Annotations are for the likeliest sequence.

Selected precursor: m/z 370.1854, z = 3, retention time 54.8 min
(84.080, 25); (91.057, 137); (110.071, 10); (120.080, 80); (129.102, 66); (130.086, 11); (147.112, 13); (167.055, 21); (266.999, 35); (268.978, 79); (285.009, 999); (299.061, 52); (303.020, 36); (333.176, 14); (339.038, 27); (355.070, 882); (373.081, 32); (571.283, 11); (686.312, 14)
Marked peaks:
m/z 147.11: y1+
m/z 333.18: y3+
m/z 571.28: y5+
m/z 686.31: y6+
m/z 129.10: y1-H2O+
m/z 130.09: y1-NH3+
m/z 84.08: imm K-NH3
m/z 110.07: imm H
m/z 120.08: imm F
Proposed peptide: FKFDTHGEK [fairly high, 90%]
Modified residues: none
Bond coverage: 4 of 8
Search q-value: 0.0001
Precursor neutral mass: 1107.534 Da
Order not shown by the fragments: F1-F3, T5-H6, G7-E8

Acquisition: Yeast (Saccharomyces cerevisiae) strains expressing HA-tagged Tom40 or a Tom40-18 variant were compared with a pdr5-deletion strain carrying the empty p426-ADH vector, four replicates each. The design likely probes proteins associated with the mitochondrial outer membrane translocase Tom40. Proteins were subjected to digestion with trypsin. The data were collected using HCD fragmentation.